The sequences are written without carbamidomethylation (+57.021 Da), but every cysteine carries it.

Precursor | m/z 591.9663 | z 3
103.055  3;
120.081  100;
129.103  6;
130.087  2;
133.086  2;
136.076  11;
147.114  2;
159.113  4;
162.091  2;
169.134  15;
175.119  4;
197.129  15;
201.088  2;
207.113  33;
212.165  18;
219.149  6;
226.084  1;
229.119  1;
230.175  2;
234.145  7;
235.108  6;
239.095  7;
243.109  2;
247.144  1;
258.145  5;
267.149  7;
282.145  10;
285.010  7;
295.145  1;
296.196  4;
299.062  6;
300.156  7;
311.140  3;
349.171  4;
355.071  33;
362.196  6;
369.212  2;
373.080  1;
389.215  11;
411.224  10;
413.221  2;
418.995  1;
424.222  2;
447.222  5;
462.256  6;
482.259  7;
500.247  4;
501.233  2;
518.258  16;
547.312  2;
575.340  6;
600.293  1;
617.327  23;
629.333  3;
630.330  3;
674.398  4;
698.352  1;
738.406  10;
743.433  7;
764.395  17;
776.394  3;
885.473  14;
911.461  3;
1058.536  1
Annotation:
mz,ion
147.11,y(1)
389.22,y(3)
518.26,y(4)
617.33,y(5)
764.40,y(6)
911.46,y(7)
1058.54,y(8)
235.11,b(2)
129.10,y(1)-H2O
130.09,y(1)-NH3
258.15,y(2)-NH3
500.25,y(4)-H2O
501.23,y(4)-NH3
413.22,b(4)-H2O
698.35,b(7)-H2O
207.11,a(2)
169.13,internal PV-CO
197.13,internal PV
219.15,internal FV-CO
229.12,internal VE
243.11,internal NQ
247.14,internal FV
267.15,internal FF-CO
295.15,internal FF
296.20,internal PVV
411.22,internal PVVD
482.26,internal PVVDA
629.33,internal PVVDAF
120.08,Imm-F
Top candidate: SFPVVDAFFFVENQK
How sure: almost certain
Modifications: none
Elemental formula: C86H120N18O23
Calculated monoisotopic mass: 1772.8774 Da
Matched intensity: 60%
Bond coverage: 8 of 14
Protein: Retrotransposon hot spot (RHS) protein, putative (3B10.5, Q584N8)
Species: Trypanosoma brucei
Neutral mass: 1772.877 Da

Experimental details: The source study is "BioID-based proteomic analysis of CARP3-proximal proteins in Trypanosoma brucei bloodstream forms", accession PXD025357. The sample is from Trypanosoma brucei. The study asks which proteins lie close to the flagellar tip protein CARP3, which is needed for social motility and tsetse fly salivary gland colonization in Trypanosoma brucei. Conditions of this sample: material: cells; time: bloodstream form. The peptides result from digestion with trypsin. Source instrument: Q Exactive. Fragments with a clear isotope pattern were recalculated as singly charged ions.